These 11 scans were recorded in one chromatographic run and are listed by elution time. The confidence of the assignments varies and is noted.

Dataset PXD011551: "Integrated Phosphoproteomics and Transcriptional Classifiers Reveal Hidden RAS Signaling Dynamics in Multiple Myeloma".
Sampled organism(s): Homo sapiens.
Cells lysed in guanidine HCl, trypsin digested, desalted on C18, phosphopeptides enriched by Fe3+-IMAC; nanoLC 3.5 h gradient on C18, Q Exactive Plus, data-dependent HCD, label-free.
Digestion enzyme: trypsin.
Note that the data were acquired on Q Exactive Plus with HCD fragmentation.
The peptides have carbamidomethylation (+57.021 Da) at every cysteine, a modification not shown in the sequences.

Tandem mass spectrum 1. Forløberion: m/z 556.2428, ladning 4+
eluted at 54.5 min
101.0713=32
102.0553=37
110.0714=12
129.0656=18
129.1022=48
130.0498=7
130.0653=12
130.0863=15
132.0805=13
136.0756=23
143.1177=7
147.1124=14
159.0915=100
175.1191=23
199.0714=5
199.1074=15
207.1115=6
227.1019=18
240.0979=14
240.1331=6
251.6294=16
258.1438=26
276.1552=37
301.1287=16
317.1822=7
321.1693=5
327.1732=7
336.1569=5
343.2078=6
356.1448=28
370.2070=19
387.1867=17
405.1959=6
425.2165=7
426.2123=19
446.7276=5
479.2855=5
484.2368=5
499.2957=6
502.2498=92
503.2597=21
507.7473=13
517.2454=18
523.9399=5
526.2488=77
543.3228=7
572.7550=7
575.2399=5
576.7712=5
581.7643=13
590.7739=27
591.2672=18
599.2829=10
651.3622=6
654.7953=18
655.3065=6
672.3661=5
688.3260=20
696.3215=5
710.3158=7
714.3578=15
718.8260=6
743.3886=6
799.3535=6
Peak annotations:
147.1124 y1 +K
276.1552 y2 +E
405.1959 y3 +E
502.2498 y4 +P
251.6294 y4²⁺
688.3260 y5 +W
479.2855 b4
575.2399 b10²⁺
129.1022 y1-H2O
130.0863 y1-NH3
258.1438 y2-H2O
387.1867 y3-H2O
484.2368 y4-H2O
336.1569 y5-NH3²⁺
799.3535 y6-NH3
317.1822 b6-H3PO4²⁺
425.2165 b8-H3PO4²⁺
526.2488 b10-H3PO4²⁺
590.7739 b11-H3PO4²⁺
654.7953 b12-H3PO4²⁺
718.8260 b13-H3PO4²⁺
199.1074 internal-PE-CO
227.1019 internal-PE
356.1448 internal-PEE
101.0713 imm. Q
102.0553 imm. E
110.0714 imm. H
159.0915 imm. W
Rank 1: KRGHT(+79.97)ASESDEQQWPEEK (prob. 0.50); alternatively KRGHTAS(+79.97)ESDEQQWPEEK (prob. 0.40); alternatively KRGHTASES(+79.97)DEQQWPEEK (prob. 0.05)
Same sequence; the site is what is uncertain.

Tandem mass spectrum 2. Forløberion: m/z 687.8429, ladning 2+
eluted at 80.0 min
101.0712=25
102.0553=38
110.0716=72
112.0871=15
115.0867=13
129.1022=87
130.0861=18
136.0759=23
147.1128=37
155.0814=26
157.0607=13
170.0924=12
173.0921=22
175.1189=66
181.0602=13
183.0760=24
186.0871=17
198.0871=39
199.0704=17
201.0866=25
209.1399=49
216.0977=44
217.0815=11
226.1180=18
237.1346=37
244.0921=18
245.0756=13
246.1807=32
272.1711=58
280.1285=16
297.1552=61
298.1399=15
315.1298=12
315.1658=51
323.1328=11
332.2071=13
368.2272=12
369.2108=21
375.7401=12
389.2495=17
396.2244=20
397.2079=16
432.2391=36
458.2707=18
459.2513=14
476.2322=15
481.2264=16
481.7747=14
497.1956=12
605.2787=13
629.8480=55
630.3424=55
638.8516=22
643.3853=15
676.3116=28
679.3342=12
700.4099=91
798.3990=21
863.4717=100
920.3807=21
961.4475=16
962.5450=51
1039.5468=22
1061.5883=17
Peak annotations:
175.1189 y1 +R
389.2495 y3 +TI
961.4475 y8
481.2264 y8²⁺
216.0977 b2 +QS
315.1658 b3 +V
458.2707 y4-H3PO4
643.3853 y6-H3PO4
700.4099 y7-H3PO4
863.4717 y8-H3PO4
432.2391 y8-H3PO4²⁺
962.5450 y9-H3PO4
481.7747 y9-H3PO4²⁺
198.0871 b2-H2O
199.0704 b2-NH3
297.1552 b3-H2O
298.1399 b3-NH3
396.2244 b4-H2O
397.2079 b4-NH3
101.0712 a1
638.8516 prec-H3PO4²⁺
679.3342 prec-NH3²⁺
112.0871 imm. R-NH3
136.0759 imm. Y
Rank 1: QSVVYGGKS(+79.97)TIR (prob. 0.98)
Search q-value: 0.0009

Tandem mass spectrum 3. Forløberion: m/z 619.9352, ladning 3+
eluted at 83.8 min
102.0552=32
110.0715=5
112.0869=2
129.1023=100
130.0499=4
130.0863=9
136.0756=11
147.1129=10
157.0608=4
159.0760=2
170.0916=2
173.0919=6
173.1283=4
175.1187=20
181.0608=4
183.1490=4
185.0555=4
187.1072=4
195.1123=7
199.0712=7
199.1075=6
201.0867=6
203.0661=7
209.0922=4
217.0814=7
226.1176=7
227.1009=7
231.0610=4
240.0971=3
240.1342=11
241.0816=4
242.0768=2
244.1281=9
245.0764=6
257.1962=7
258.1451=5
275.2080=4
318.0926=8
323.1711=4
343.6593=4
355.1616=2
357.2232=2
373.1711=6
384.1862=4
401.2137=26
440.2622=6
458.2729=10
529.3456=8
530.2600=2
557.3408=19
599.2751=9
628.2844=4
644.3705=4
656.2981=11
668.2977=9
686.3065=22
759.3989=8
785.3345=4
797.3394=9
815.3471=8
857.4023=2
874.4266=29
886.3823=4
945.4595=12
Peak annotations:
175.1187 y1 +R
401.2137 y3 +PE
530.2600 y4 +E
357.2232 b3 +RSL
458.2729 b4 +T
557.3408 b5 +V
644.3705 b6 +S
759.3989 b7 +D
874.4266 b8 +D
945.4595 b9 +A
384.1862 y3-NH3
599.2751 y5-H3PO4
686.3065 y6-H3PO4
343.6593 y6-H3PO4²⁺
815.3471 y7-H3PO4
886.3823 y8-H3PO4
440.2622 b4-H2O
857.4023 b8-NH3
529.3456 a5
318.0926 internal-SDD
102.0552 imm. E
112.0869 imm. R-NH3
Rank 1: RSLTVSDDAESS(+79.97)EPER (prob. 0.85); alternatively RSLTVSDDAES(+79.97)SEPER (prob. 0.15)
Same sequence; the site is what is uncertain.

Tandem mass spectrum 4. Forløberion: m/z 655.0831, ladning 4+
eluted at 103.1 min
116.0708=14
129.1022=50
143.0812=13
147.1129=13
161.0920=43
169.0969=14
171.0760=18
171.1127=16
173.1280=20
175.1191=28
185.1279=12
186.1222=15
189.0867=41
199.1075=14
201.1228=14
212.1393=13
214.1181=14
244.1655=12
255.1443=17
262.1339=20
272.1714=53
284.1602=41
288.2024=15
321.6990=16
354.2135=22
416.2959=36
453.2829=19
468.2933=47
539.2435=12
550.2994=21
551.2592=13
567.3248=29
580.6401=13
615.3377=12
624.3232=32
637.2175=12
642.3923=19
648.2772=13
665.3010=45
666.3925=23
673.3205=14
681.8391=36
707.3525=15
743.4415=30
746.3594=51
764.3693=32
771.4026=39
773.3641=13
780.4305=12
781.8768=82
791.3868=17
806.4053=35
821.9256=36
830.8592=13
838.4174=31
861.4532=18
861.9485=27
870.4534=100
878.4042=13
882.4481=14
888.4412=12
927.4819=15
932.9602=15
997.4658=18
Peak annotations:
147.1129 y1 +K
416.2959 y3 +IR
642.3923 y5 +PE
321.6990 y5²⁺
743.4415 y6 +T
771.4026 y13²⁺
821.9256 y14²⁺ +T
870.4534 y15²⁺ +P
580.6401 y15³⁺
927.4819 y16²⁺ +N
186.1222 b2 +KG
551.2592 b5 +S(+79.97)VV
665.3010 b6 +N
764.3693 b7 +V
878.4042 b8 +N
129.1022 y1-H2O
861.4532 y15-H2O²⁺
861.9485 y15-NH3²⁺
169.0969 b2-NH3
255.1443 b3-H3PO4
354.2135 b4-H3PO4
453.2829 b5-H3PO4
567.3248 b6-H3PO4
648.2772 b6-NH3
666.3925 b7-H3PO4
746.3594 b7-H2O
780.4305 b8-H3PO4
171.1127 internal-PT-CO
199.1075 internal-PT
214.1181 internal-VN
Rank 1: KGS(+79.97)VVNVNPTNTRPQSDTPEIRK (prob. 0.99)
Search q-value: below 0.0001

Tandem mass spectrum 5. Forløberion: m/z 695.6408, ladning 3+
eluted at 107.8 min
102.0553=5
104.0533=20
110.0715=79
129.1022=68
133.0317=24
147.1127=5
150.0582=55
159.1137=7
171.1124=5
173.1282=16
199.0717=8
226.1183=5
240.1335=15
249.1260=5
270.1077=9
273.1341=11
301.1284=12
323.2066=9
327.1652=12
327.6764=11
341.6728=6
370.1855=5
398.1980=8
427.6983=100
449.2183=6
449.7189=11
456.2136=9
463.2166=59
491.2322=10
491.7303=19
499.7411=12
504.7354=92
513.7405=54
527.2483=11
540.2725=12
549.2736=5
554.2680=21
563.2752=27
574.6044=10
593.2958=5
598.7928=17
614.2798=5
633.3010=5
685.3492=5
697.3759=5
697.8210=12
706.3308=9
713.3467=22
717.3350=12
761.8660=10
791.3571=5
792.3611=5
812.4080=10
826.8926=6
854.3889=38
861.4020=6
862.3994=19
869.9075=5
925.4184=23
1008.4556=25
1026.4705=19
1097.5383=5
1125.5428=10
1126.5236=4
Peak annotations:
150.0582 y1 +M
249.1260 y2 +V
593.2958 y5 +KES
301.1284 b2 +HY
341.6728 b6²⁺
370.1855 b7²⁺ +G
854.3889 b8 +D
427.6983 b8²⁺
925.4184 b9 +A
463.2166 b9²⁺
1026.4705 b10 +T
513.7405 b10²⁺
1125.5428 b11 +V
563.2752 b11²⁺
598.7928 b12²⁺ +A
791.3571 y7-H3PO4
862.3994 y8-H3PO4
1008.4556 b10-H2O
504.7354 b10-H2O²⁺
554.2680 b11-H2O²⁺
633.3010 b13-H3PO4²⁺
697.8210 b14-H3PO4²⁺
761.8660 b15-H3PO4²⁺
869.9075 b17-H3PO4²⁺
273.1341 a2
171.1124 internal-VA
226.1183 internal-GPA
102.0553 imm. E
104.0533 imm. M
110.0715 imm. H
Rank 1: HYRGPAGDATVAS(+79.97)EKESVM (prob. 0.99)

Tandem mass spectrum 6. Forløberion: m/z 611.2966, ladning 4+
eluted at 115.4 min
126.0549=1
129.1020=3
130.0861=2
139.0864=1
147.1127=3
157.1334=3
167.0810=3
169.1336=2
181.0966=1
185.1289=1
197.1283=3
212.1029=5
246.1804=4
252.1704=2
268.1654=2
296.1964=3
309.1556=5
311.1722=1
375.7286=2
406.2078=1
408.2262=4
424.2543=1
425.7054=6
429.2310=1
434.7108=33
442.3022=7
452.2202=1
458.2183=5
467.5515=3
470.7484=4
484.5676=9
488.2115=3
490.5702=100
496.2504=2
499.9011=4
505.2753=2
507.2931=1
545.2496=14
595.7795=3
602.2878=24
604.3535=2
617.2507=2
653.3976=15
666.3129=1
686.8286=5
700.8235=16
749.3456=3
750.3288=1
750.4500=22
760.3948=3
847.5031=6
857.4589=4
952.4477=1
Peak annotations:
147.1127 y1 +K
246.1804 y2 +V
442.3022 y4 +PV
653.3976 y6 +PN
750.4500 y7 +P
375.7286 y7²⁺
847.5031 y8 +P
424.2543 y8²⁺
602.2878 b6
545.2496 b10²⁺
666.3129 b12²⁺ +EI
129.1020 y1-H2O
130.0861 y1-NH3
507.2931 y10-H3PO4²⁺
212.1029 b3-H2O
700.8235 b13-H3PO4²⁺
749.3456 b14-H3PO4²⁺
296.1964 internal-PVV
309.1556 internal-PPN
311.1722 internal-NPV
406.2078 internal-PPPN
408.2262 internal-PNPV
488.2115 internal-DSRE
505.2753 internal-PPNPV
Rank 1: AGTRTDSREDEIS(+79.97)PPPPNPVVK (prob. 0.90)
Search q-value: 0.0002

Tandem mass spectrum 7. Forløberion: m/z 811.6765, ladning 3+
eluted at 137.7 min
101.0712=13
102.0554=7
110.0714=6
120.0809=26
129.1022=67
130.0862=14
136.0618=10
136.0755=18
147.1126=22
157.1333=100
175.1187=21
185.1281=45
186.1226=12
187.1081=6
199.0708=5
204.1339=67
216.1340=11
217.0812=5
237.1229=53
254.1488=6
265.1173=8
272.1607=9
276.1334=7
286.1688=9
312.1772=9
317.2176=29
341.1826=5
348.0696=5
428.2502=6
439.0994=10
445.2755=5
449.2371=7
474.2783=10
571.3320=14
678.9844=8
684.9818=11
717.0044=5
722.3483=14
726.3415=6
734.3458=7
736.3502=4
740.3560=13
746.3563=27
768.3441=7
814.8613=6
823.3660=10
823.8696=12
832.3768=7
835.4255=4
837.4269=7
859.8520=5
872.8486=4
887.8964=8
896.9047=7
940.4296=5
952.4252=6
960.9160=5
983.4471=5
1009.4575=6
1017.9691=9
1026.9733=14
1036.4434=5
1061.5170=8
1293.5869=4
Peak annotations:
147.1126 y1 +K
204.1339 y2 +G
317.2176 y3 +I
445.2755 y4 +Q
837.4269 y7 +NMF
185.1281 b2 +AL
272.1607 b3 +S
129.1022 y1-H2O
130.0862 y1-NH3
186.1226 y2-H2O
187.1081 y2-NH3
428.2502 y4-NH3
1293.5869 y11-NH3
254.1488 b3-H2O
341.1826 b4-H2O
157.1333 a2
101.0712 imm. Q
120.0809 imm. F
Rank 1: ALSSSKQS(+79.97)S(+79.97)SSRDDNMFQIGK (prob. 0.10); alternatively ALSS(+79.97)SKQS(+79.97)SSSRDDNMFQIGK (prob. 0.10); alternatively ALSS(+79.97)S(+79.97)KQSSSSRDDNMFQIGK (prob. 0.05); alternatively ALSSSKQSS(+79.97)S(+79.97)SRDDNMFQIGK (prob. 0.05)
Same sequence; the site is what is uncertain.

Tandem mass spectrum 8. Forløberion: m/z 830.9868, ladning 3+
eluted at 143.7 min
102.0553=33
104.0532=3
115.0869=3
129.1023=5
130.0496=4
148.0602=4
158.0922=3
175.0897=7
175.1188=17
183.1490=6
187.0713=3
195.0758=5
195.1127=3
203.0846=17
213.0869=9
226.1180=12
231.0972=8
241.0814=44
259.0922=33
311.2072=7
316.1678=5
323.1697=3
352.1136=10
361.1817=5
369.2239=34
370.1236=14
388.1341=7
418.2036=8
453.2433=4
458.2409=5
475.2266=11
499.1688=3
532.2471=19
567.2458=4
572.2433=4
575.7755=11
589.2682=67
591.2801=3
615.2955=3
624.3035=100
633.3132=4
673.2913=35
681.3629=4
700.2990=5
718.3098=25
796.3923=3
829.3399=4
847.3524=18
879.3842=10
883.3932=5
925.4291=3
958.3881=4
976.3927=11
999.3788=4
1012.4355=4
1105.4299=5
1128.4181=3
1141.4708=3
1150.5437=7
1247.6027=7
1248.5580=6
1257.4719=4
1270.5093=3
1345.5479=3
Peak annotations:
175.1188 y1 +R
361.1817 y3 +GE
418.2036 y4 +G
475.2266 y5 +G
532.2471 y6 +G
589.2682 y7 +G
718.3098 y8 +E
847.3524 y9 +E
976.3927 y10 +E
1105.4299 y11 +E
226.1180 b3 +AGP
453.2433 b6 +LGG
999.3788 b10
1128.4181 b11 +E
1257.4719 b12 +E
158.0922 y1-NH3
572.2433 y7-NH3
700.2990 y8-H2O
829.3399 y9-H2O
958.3881 y10-H2O
370.1236 internal-EEE-H2O
388.1341 internal-EEE
102.0553 imm. E
Rank 1: AGPLGGSS(+79.97)YEEEEEEEEGGGGGER (prob. 0.40); alternatively AGPLGGS(+79.97)SYEEEEEEEEGGGGGER (prob. 0.30); alternatively AGPLGGSSY(+79.97)EEEEEEEEGGGGGER (prob. 0.30)
Same sequence; the site is what is uncertain.

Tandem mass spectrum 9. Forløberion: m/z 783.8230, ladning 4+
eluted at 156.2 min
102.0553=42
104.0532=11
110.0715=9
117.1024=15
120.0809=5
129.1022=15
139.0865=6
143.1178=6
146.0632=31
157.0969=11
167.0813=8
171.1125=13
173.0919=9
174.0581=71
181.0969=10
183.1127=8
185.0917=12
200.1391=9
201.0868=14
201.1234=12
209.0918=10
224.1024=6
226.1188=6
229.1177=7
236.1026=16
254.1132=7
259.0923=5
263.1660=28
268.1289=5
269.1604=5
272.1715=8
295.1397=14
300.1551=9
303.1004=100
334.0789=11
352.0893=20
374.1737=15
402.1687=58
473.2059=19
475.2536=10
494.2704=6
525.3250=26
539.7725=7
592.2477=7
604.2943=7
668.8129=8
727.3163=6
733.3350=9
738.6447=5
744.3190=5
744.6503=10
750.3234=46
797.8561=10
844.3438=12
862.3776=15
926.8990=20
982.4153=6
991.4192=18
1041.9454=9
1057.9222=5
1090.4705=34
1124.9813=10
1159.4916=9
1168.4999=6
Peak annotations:
272.1715 y2 +PR
525.3250 y4 +PR
263.1660 y4²⁺
475.2536 y8²⁺
539.7725 y9²⁺ +E
604.2943 y10²⁺ +E
668.8129 y11²⁺ +E
733.3350 y12²⁺ +E
797.8561 y13²⁺ +E
862.3776 y14²⁺ +E
926.8990 y15²⁺ +E
991.4192 y16²⁺ +E
1041.9454 y17²⁺ +T
1090.4705 y18²⁺ +P
727.3163 y18³⁺
844.3438 y21³⁺ +PSS(+79.97)
174.0581 b1 +(+42.01)-M
303.1004 b2 +E
402.1687 b3 +V
473.2059 b4 +A
982.4153 y16-H2O²⁺
1124.9813 y19-H3PO4²⁺
1168.4999 y20-H3PO4²⁺
146.0632 a1
374.1737 a3
143.1178 internal-VA-CO
157.0969 internal-PS-CO
167.0813 internal-PS-H2O
171.1125 internal-VA
173.0919 internal-AE-CO
185.0917 internal-PS
201.0868 internal-AE
201.1234 internal-EV-CO
229.1177 internal-EV
259.0923 internal-EE
300.1551 internal-EVA
334.0789 internal-PSS(+79.97)-H2O
352.0893 internal-PSS(+79.97)
102.0553 imm. E
104.0532 imm. M
110.0715 imm. H
Rank 1: (+42.01)-MEVAEPSS(+79.97)PTEEEEEEEEHSAEPRPR (prob. 0.95)

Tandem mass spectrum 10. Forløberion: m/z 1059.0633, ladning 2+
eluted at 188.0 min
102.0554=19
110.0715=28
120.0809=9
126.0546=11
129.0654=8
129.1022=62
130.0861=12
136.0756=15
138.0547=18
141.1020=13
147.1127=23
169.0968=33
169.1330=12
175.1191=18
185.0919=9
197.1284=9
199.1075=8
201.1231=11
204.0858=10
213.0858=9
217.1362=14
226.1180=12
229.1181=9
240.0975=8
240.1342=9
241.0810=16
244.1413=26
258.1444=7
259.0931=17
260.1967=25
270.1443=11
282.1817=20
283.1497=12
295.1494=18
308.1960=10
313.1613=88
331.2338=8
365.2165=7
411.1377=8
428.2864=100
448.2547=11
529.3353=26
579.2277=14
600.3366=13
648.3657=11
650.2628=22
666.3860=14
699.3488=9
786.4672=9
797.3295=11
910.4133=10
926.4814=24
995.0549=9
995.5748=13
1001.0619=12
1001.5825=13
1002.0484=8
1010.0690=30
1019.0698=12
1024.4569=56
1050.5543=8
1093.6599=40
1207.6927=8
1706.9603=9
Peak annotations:
147.1127 y1 +K
260.1967 y2 +L
331.2338 y3 +A
428.2864 y4 +P
529.3353 y5 +T
786.4672 y8 +GTV
1093.6599 y11 +PPI
1207.6927 y12 +N
1706.9603 y17
244.1413 b2 +RS
411.1377 b3 +S(+79.97)
579.2277 b5 +PA
650.2628 b6 +A
797.3295 b7 +F
910.4133 b8 +I
1024.4569 b9 +N
129.1022 y1-H2O
130.0861 y1-NH3
313.1613 b3-H3PO4
699.3488 b7-H3PO4
926.4814 b9-H3PO4
1010.0690 prec-H3PO4²⁺
1050.5543 prec-NH3²⁺
141.1020 internal-PA-CO
169.0968 internal-PA
199.1075 internal-TP
201.1231 internal-TV
240.1342 internal-PAA
258.1444 internal-GTV
270.1443 internal-TPA
282.1817 internal-PAL
308.1960 internal-PPI
365.2165 internal-PPIG
120.0809 imm. F
Rank 1: RSS(+79.97)PAAFINPPIGTVTPALK (prob. 0.95)
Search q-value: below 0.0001

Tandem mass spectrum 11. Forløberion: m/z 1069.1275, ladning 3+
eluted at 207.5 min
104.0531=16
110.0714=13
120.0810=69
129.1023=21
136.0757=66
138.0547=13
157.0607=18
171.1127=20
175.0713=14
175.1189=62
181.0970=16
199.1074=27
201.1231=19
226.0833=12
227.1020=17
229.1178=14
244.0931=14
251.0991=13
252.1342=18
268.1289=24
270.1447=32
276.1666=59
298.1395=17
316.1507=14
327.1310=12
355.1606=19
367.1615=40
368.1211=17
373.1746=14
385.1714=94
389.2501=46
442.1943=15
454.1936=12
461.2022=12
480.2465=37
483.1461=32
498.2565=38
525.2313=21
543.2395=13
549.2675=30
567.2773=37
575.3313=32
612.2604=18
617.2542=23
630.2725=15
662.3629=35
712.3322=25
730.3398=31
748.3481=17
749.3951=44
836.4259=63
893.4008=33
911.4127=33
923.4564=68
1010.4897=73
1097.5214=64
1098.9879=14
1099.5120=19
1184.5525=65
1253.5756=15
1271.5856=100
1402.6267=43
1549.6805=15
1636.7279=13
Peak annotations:
175.1189 y1 +R
276.1666 y2 +T
389.2501 y3 +L
575.3313 y4 +W
662.3629 y5 +S
749.3951 y6 +S
836.4259 y7 +S
923.4564 y8 +S
1010.4897 y9 +S
1097.5214 y10 +S
549.2675 y10²⁺
1184.5525 y11 +S
1271.5856 y12 +S
1402.6267 y13 +M
1636.7279 y15 +SF
1098.9879 y21²⁺
368.1211 b3 +SS(+79.97)L
483.1461 b4 +D
1253.5756 y12-H2O
157.0607 b2-H3PO4
270.1447 b3-H3PO4
385.1714 b4-H3PO4
498.2565 b5-H3PO4
748.3481 b7-H3PO4
911.4127 b8-H3PO4
171.1127 internal-PT-CO
175.0713 internal-SS
181.0970 internal-PT-H2O
199.1074 internal-PT
201.1231 internal-LS
229.1178 internal-LD
298.1395 internal-DLS-H2O
316.1507 internal-DLS
327.1310 internal-YY
373.1746 internal-PTSS
525.2313 internal-YYPT
104.0531 imm. M
120.0810 imm. F
136.0757 imm. Y
Rank 1: SS(+79.97)LDLSYYPTSSSTSFMSSSSSSSSWLTR (prob. 0.75); alternatively S(+79.97)SLDLSYYPTSSSTSFMSSSSSSSSWLTR (prob. 0.20)
Same sequence; the site is what is uncertain.